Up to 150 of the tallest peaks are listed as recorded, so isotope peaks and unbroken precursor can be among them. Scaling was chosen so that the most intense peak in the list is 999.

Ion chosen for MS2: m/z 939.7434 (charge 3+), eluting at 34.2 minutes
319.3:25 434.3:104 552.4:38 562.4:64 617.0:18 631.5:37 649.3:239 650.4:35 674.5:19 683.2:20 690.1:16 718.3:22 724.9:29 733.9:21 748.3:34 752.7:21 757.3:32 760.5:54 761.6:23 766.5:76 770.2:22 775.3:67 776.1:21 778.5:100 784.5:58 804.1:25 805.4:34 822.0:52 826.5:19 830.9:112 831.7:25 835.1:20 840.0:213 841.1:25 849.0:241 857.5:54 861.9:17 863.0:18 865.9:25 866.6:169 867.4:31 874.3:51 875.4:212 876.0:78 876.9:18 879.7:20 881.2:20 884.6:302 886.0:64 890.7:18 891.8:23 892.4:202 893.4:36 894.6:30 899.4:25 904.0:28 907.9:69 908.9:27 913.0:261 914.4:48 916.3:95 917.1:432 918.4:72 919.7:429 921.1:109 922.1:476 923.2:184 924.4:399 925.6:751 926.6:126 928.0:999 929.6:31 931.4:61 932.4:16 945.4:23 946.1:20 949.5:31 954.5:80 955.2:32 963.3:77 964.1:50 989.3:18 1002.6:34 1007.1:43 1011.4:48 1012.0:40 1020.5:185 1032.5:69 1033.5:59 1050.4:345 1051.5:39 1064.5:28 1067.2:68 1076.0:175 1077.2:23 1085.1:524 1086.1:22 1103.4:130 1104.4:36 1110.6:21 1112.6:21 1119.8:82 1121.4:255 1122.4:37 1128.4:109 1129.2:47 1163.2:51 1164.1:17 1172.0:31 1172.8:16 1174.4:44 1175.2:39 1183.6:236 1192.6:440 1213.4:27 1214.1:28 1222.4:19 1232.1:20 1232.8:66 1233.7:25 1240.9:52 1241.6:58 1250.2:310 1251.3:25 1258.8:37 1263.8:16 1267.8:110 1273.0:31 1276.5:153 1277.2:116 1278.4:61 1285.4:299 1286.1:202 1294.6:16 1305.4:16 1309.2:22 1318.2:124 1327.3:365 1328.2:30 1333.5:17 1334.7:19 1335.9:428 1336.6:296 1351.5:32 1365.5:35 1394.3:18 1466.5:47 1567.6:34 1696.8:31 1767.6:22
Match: GSQTTTNDSKEESTTEATGNESQDATK (0.45); else SGQTTTNDSKEESTTEATGNESQDATK (0.45)
Another sequence also explains some of the peaks.
Annotation (top candidate): b21^2 = 1085.1, b23^2 = 1192.6, b26^2 = 1335.9, b26-18^2 = 1327.3, y10 = 1050.4, b24^2 = 1250.2, b17^2 = 884.6, b25^2 = 1285.4, y11 or y21^2 = 1121.4, b16^2 = 849.0, y6 = 649.3, b23-18^2 = 1183.6, b16-18^2 = 840.0, y8 or b9 = 892.4, b10 or b20^2 = 1020.5, b21-18^2 = 1076.0, b25-18^2 = 1276.5, y11-18 = 1103.4, y26^3 = 921.1, b22^2 = 1128.4, y4 = 434.3, y7 = 778.5, b22-18^2 or b22-17^2 = 1119.8, b19-18^2 or y18-18^2 = 954.5, y10-18 = 1032.5, y5 = 562.4, y9-18 = 931.4, b15^2 = 784.5, b14 = 1466.5, y19^2 = 1007.1, y10 M+1 = 1051.5, y6 M+1 = 650.4, b13 = 1365.5, b15 = 1567.6, b8 = 805.4, b16 = 1696.8, y9 = 949.5, y22^2 = 1172.0, y24^2 = 1273.0, y20^2 = 1064.5, y3 = 319.3, y17^2 = 899.4, b14^2 = 733.9, y9-18 M+1 = 932.4

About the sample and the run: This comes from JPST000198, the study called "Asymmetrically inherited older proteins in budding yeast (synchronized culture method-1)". organism=Saccharomyces cerevisiae. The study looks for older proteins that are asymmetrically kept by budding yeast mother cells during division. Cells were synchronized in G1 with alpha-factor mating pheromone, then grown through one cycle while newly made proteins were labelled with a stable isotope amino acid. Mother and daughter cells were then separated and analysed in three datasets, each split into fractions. Sample conditions: material: daughter cells; treatment: alpha-factor synchronization; time: one cell cycle after G1 release; fraction: fraction 2. The peptides come from proteins digested with trypsin. Data acquired on LTQ Orbitrap. Fragment masses are of low resolution, good to about 0.5 m/z.